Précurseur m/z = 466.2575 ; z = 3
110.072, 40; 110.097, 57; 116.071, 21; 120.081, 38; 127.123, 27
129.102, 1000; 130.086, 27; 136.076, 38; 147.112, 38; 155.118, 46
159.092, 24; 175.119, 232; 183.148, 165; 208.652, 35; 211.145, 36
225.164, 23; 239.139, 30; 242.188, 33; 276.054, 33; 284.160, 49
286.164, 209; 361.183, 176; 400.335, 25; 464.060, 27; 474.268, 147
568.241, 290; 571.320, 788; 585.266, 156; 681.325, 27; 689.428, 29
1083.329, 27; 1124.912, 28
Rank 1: [Delta:H(2)C(2)]-KEWDLKPIADR
ID confidence: probable
Monoisotopic mass: 1395.7510 Da
Share of listed intensity explained: 61%
Bond coverage: 7 of 10
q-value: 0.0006
Source protein: Delta-1-pyrroline-5-carboxylate dehydrogenase, mitochondrial (ALDH4A1, P30038)
Labelled peaks:
  175.12 y_1 +R
  361.18 y_3 +AD
  474.27 y_4 +I
  571.32 y_5 +P
  286.16 y_5++
  155.12 b_1 +[Delta:H(2)C(2)]-K
  284.16 b_2 +E
  585.27 b_4 +WD
  568.24 b_4-NH3
  681.33 b_5-NH3
  127.12 a_1
  183.15 internal PI-CO
  211.15 internal PI
  242.19 internal LK
  159.09 immonium W

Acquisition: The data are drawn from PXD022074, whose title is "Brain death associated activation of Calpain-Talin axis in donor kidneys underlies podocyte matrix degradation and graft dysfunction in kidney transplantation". Derived from Homo sapiens. Digestion: trypsin. Instrument of acquisition: Q Exactive HF.